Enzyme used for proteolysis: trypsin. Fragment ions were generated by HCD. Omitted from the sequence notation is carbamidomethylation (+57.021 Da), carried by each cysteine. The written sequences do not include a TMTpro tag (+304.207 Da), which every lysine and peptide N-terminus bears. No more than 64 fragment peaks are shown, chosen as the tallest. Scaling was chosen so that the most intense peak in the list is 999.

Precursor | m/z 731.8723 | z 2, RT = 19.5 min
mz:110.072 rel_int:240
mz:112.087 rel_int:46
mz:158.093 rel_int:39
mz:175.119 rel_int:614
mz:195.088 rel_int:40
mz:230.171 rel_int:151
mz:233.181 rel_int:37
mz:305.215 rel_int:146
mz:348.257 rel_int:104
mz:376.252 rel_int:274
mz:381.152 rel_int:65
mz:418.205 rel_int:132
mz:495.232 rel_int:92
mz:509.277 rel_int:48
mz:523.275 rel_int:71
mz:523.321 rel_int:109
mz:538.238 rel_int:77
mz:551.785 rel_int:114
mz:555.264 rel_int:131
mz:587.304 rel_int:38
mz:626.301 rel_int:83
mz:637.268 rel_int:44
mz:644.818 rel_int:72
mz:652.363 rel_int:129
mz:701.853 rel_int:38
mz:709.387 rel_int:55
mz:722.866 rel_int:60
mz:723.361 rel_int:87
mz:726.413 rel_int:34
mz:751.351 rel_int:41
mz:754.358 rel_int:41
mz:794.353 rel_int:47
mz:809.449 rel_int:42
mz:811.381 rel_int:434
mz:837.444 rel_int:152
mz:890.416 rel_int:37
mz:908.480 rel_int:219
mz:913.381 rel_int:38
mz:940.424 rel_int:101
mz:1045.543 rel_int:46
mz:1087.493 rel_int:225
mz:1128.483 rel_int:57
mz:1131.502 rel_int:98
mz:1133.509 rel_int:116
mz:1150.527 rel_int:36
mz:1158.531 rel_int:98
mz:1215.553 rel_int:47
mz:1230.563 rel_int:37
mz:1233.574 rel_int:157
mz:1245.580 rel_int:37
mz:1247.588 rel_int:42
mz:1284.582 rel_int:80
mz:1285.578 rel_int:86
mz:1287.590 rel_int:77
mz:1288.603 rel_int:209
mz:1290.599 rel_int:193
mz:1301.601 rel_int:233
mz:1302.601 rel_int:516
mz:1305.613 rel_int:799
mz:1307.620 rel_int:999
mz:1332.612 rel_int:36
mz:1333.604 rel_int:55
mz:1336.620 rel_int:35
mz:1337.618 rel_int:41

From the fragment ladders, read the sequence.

Precursor m/z 731.8723, charge 2+, neutral mass 1461.730 Da.

For the y series, read from the C-terminus and start from water plus a proton (19.018):
y1 175.119: +156.101 = R
y ion 418.205: +243.086 = a gap consistent with D + Q, or E + N, or G + W
y ion 555.264: +137.059 = H
y ion 626.301: +71.037 = A
y ion 754.358: +128.057 = Q
y ion 811.381: +57.023 = G
y ion 940.424: +129.043 = E
y ion 1087.493: +147.069 = F
Step from the final y ion to the whole peptide (MH+): 375.24 = A with the terminal +304.21

b series read N-terminus first; origin at a proton (1.007):
b1 376.252: +375.245 = A with the terminal +304.21
b2 523.321: +147.069 = F
b3 652.363: +129.042 = E
b4 709.387: +57.024 = G
b5 837.444: +128.057 = Q
b6 908.480: +71.036 = A
b7 1045.543: +137.063 = H

From these steps alone: AFEGQAH[243.086 Da]R.

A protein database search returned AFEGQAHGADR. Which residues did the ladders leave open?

The gap of 243.086 is GAD, calculated 243.086.
Its calculated mass is 1461.729 Da, and the precursor gives 1461.730.

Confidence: 0.99
Peaks accounted for: 110.072 is imm(H); 112.087 is imm(R-NH3); 158.093 is y(1)-NH3; 175.119 is y(1); 195.088 is HG internal; 305.215 is tag ion; 348.257 is a(1); 376.252 is b(1); 381.152 is HGAD internal; 418.205 is y(4); 523.275 is b(7) 2+; 523.321 is b(2); 538.238 is y(5)-NH3; 551.785 is b(8) 2+; 555.264 is y(5); 587.304 is b(9) 2+; 626.301 is y(6); 644.818 is b(10) 2+; 652.363 is b(3); 709.387 is b(4); 722.866 is parent-H2O 2+; 723.361 is parent-NH3 2+; 754.358 is y(7); 794.353 is y(8)-NH3; 809.449 is a(5); 811.381 is y(8); 837.444 is b(5); 908.480 is b(6); 940.424 is y(9); 1045.543 is b(7); 1087.493 is y(10)